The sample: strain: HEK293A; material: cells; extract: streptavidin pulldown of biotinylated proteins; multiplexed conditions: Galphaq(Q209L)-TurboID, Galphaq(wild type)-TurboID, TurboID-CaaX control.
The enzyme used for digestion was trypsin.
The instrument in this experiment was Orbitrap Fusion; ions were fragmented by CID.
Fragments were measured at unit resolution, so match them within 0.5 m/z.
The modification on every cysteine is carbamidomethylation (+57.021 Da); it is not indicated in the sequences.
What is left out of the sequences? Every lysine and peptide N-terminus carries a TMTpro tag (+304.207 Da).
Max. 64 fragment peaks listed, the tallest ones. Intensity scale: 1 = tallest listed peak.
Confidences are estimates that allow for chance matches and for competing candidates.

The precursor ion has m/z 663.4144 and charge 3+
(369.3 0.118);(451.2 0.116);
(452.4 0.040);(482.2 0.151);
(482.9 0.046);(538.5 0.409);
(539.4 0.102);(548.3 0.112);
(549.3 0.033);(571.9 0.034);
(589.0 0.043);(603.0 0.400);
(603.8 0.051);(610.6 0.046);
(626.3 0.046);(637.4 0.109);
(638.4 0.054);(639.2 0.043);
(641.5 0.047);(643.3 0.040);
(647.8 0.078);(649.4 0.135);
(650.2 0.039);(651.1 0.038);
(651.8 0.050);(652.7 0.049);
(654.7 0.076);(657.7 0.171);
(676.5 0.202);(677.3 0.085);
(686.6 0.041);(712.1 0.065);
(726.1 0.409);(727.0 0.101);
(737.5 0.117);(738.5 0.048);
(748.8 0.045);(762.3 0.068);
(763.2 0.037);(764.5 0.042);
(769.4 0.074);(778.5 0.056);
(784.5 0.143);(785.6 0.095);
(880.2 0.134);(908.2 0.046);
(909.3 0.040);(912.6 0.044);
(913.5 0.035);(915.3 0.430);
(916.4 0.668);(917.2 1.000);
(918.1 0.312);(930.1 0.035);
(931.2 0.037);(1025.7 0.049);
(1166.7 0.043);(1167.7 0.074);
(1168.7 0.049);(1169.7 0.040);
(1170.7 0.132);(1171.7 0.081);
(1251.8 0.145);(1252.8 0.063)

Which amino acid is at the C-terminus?
Lysine [K].

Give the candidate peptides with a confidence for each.
KPELQFVSK (99%)

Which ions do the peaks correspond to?
y1 (451.2); y3 (637.4); y4 (784.5); y5 (912.6); y6 (1025.7); y8 (1251.8); y8(2+) (626.3); b1 (737.5); b1(2+) (369.3); b3(2+) (482.2); b5(2+) (603.0); b6(2+) (676.5); b7(2+) (726.1); b8(2+) (769.4); y2 or b4(2+) (538.5); prec-H2O(3+) (657.7); y1 M+1 (452.4); y3 M+1 (638.4); b1 M+1 (738.5); y8 M+1 (1252.8)

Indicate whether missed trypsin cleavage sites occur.
No site was missed.

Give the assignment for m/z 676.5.
The peak at m/z 676.5 comes from b6(2+), that is, the first 6 residues (KPELQF), charge 2+.